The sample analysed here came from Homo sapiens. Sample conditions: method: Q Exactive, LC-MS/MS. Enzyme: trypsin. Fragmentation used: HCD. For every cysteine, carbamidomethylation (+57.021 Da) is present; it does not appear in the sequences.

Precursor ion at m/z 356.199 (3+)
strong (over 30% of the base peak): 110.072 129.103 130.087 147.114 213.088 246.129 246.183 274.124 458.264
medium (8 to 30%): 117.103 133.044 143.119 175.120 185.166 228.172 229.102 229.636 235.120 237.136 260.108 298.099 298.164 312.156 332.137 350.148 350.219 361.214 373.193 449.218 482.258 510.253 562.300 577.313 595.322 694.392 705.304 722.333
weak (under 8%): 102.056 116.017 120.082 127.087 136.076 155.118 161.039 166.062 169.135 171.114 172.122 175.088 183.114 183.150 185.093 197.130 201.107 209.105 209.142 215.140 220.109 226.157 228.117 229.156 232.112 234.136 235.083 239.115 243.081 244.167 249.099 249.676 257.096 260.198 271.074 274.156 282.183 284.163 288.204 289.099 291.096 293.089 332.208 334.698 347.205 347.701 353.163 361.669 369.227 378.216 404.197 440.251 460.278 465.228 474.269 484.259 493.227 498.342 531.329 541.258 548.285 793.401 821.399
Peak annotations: 246.183 is y2 | 110.072 is imm H | 129.103 is y1-H2O | 147.114 is y1 | 458.264 is y4 | 130.087 is y1-NH3 | 133.044 is imm C(cam) | 373.193 is b3 | 350.148 is int(HPD) | 510.253 is int(CLVH) | 577.313 is y5-H2O | 449.218 is int(VHPD) | 694.392 is y6 | 350.219 is int(LVH) | 260.108 is b2 | 312.156 is int(PDV) | 228.172 is y2-H2O | 595.322 is y5 | 298.164 is y5(2+) | 361.214 is y3 | 229.636 is y4(2+) | 484.259 is y8(2+) | 232.112 is a2 | 440.251 is y4-H2O | 347.701 is y6(2+) | 229.156 is y2-NH3 | 821.399 is b7
Hits:
#1 VCLVHPDVK, probability 0.99
Mods: only the fixed ones | Elemental formula: C47H79N13O13S | Calculated mass: 1065.5641 Da | Share of listed intensity explained: 54% | Bonds covered: 8 of 8 | Source protein: Putative GTP-binding protein 6 (GTPBP6, O43824) | Residues: 98-106 | Organism: Homo sapiens